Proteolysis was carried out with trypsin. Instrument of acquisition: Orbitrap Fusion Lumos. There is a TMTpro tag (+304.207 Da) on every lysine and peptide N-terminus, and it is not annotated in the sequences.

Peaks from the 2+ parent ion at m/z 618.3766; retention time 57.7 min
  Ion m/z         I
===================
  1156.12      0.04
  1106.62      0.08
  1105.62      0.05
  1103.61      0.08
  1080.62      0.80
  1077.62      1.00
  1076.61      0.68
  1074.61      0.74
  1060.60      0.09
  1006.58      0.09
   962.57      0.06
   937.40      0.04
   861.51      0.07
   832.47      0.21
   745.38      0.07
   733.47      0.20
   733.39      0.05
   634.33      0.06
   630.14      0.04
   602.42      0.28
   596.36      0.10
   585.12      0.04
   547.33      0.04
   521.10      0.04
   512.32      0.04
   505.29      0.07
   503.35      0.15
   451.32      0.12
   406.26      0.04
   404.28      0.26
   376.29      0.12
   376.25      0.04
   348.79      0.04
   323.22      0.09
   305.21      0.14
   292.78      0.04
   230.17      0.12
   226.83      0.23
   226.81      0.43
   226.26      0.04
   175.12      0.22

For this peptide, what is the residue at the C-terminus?
Arginine, written R.

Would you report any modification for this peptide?
No reportable modification.

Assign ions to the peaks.
b3 = 602.42; b1 = 404.28; y1 = 175.12; y7 = 832.47; b4 = 733.47; b2 = 503.35; cleaved tag = 305.21; a1 = 376.29; b5 = 861.51; b6 = 962.57; y5 = 634.33

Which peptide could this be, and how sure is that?
* VVVMQTVR	very high, 99%

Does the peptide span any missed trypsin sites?
It has none.

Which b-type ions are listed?
b1, b2, b3, b4, b5 and b6.

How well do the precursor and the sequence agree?
Computed m/z 618.3769, giving -0.5 ppm error.